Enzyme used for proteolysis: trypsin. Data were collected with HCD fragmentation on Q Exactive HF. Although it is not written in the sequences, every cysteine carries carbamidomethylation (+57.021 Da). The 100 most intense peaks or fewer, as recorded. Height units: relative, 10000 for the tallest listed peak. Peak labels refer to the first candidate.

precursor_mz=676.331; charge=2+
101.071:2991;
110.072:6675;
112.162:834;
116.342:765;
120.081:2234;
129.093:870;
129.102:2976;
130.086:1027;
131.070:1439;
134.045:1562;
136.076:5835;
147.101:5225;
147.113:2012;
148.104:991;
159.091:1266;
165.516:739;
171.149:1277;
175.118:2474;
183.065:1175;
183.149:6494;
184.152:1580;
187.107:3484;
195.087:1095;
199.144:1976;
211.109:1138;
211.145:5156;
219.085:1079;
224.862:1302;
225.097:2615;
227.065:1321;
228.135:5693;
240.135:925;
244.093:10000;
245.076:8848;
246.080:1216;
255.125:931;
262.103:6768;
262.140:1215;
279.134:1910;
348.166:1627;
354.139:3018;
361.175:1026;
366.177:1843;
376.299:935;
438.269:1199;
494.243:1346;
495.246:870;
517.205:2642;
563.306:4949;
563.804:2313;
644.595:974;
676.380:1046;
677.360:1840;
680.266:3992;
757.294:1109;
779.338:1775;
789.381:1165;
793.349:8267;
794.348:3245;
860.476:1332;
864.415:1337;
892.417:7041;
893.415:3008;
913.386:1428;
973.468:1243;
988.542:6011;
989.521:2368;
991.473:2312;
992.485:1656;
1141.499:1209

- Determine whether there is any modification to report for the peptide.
  Modifications to report: none.

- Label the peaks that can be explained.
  [(134.045, "y(1) +D"), (262.103, "y(2) +Q"), (361.175, "y(3) +V"), (225.097, "b(2) +SH"), (354.139, "b(3) +E"), (517.205, "b(4) +Y"), (680.266, "b(5) +Y"), (793.349, "b(6) +L"), (892.417, "b(7) +V"), (244.093, "y(2)-18"), (245.076, "y(2)-17"), (973.468, "b(8)-18"), (171.149, "int. VV-28"), (199.144, "int. VV"), (228.135, "int. VQ"), (101.071, "Imm-Q"), (110.072, "Imm-H"), (136.076, "Imm-Y"), (246.080, "y(2)-17 M+1"), (794.348, "b(6) M+1"), (893.415, "b(7) M+1")]

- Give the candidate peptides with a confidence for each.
  1) SHEYYLVVVQD 0.99

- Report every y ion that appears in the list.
  y1, y2 and y3.